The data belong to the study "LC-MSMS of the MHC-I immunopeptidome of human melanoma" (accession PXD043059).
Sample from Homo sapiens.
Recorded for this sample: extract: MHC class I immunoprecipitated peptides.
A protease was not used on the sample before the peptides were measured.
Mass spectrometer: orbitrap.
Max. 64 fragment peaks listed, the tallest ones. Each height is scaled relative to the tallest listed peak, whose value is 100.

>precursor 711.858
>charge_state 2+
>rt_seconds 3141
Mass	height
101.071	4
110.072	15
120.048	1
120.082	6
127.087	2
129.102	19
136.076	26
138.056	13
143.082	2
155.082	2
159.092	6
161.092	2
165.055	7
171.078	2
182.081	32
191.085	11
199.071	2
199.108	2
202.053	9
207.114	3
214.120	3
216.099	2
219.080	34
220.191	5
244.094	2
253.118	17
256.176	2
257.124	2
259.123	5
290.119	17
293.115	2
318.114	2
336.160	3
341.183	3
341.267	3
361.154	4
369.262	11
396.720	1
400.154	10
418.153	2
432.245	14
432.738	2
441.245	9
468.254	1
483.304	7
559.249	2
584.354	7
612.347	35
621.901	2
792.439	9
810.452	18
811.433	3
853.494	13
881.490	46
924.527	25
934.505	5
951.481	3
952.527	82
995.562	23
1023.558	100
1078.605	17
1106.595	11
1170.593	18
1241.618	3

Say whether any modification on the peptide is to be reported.
Affirmative: oxidation on M11.

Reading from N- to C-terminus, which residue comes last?
Tyrosine, symbol Y.

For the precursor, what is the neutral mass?
M = (m/z − 1.00728) × 2 = 1421.701 Da.

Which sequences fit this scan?
RVINEPTAAAM[Oxidation]AY
Reliability: near certain

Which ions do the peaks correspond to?
immonium Y (136.076); internal AA (143.082); y1 (182.081); internal AM[Oxidation]-28 (191.085); internal PT (199.108); internal AAA (214.120); internal NE-28 (216.099); internal AM[Oxidation] (219.080); internal NE (244.094); y2 (253.118); b2 (256.176); internal AAM[Oxidation] (290.119); internal PTAA (341.183); a3 (341.267); internal AAAM[Oxidation] (361.154); b3 (369.262); b7-18(2+) (396.720); y3 (400.154); b8-18(2+) (432.245); b8-17(2+) (432.738); b8(2+) (441.245); b9-17(2+) (468.254); b4 (483.304); a5 (584.354); b5 (612.347); b7-18 (792.439); b7 (810.452); a8 (853.494); b8 (881.490); a9 (924.527); b9-18 (934.505); b9 (952.527); a10 (995.562); b10 (1023.558); b11-64 (1106.595); b11 (1170.593)

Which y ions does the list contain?
y1, y2 and y3.